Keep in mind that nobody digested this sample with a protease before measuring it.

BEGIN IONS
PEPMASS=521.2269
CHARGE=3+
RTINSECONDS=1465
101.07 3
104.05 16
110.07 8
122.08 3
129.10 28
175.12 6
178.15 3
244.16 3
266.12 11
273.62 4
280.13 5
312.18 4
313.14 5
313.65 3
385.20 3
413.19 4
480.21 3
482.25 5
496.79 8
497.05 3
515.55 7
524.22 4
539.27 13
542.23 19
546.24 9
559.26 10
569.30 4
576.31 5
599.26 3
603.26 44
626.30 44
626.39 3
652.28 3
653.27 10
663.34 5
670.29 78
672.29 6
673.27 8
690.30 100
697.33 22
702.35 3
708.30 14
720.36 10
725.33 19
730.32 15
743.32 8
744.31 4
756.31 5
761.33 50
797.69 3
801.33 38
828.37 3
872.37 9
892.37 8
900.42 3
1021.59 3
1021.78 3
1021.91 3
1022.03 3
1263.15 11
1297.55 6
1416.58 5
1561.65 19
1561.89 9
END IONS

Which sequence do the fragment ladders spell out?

With m/z 521.2269 and charge 3+, the precursor has a neutral mass of 1560.659 Da.

Beginning at water plus a proton (19.018), read the y ions from the C-terminus:
y1 175.12: +156.10 = R
y2 312.18: +137.06 = H
y4 546.24: +234.06 = maybe C + M, or M(+15.99) + S; order not shown
y5 603.26: +57.02 = G
y6 690.30: +87.04 = S
y7 761.33: +71.03 = A
y8 892.37: +131.04 = M
Step from the final y ion to the whole peptide (MH+): 669.30 = an unresolved gap

b-ion ladder, read starting at the N-terminus, from a single proton (1.007):
b? 266.12: +265.11 = maybe H + Q; order not shown
b? 413.19: +147.07 = F
b? 542.23: +129.04 = E
b? 670.29: +128.06 = Q
b? 801.33: +131.04 = M
b? 872.37: +71.04 = A

From these steps alone: <gap 265.11>FEQMASG<gap 234.06>HR.

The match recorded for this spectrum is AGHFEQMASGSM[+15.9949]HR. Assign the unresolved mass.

AGH weighs 265.117, for the gap of 265.11.
SM[+15.9949] weighs 234.067, for the gap of 234.06.
The peptide's calculated mass is 1560.656 Da.

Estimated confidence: near certain
Ion assignments: 175.12 (y1) | 312.18 (y2) | 546.24 (y4) | 273.62 (y4²⁺) | 603.26 (y5) | 690.30 (y6) | 761.33 (y7) | 892.37 (y8) | 266.12 (b3) | 413.19 (b4) | 542.23 (b5) | 670.29 (b6) | 801.33 (b7) | 872.37 (b8) | 480.21 (b9²⁺) | 482.25 (y4-CH4SO) | 539.27 (y5-CH4SO) | 626.30 (y6-CH4SO) | 672.29 (y6-H2O) | 673.27 (y6-NH3) | 697.33 (y7-CH4SO) | 743.32 (y7-H2O) | 744.31 (y7-NH3) | 828.37 (y8-CH4SO) | 1416.58 (y12-NH3) | 708.30 (y12-H2O²⁺) | 524.22 (b5-H2O) | 652.28 (b6-H2O) | 653.27 (b6-NH3) | 101.07 (a2) | 385.20 (a4) | 515.55 (p-NH3³⁺) | 1561.65 (p) | 104.05 (Imm-M) | 110.07 (Imm-H)